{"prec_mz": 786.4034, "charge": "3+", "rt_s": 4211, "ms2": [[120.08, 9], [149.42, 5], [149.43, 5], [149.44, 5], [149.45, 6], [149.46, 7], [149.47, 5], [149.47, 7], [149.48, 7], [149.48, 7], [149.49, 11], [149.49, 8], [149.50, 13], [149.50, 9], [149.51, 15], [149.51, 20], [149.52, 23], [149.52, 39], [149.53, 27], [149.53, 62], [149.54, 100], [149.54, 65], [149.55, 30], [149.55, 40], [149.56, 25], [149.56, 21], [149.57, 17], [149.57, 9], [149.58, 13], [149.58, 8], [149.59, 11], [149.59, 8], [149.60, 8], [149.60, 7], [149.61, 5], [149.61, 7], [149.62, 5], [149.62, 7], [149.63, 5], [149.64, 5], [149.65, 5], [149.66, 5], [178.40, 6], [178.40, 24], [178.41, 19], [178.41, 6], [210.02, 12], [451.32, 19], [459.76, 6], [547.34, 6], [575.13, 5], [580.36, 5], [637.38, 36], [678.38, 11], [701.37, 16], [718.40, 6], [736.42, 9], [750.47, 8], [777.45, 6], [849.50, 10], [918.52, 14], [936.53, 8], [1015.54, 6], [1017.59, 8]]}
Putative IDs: {"[TMTpro]-EIMVGSM[Oxidation]FQAEIPVGIC[Carbamidomethyl]R": "60%"}
Measured neutral mass: 2356.188 Da
Fragment assignments:
120.08,immonium F
547.34,b2
678.38,b3
701.37,y6
777.45,b4

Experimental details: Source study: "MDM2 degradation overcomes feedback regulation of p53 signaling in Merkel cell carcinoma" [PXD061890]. Organism of origin: Homo sapiens. Proteins were cut into peptides with trypsin. Spectra were recorded on Orbitrap Fusion Lumos using HCD fragmentation.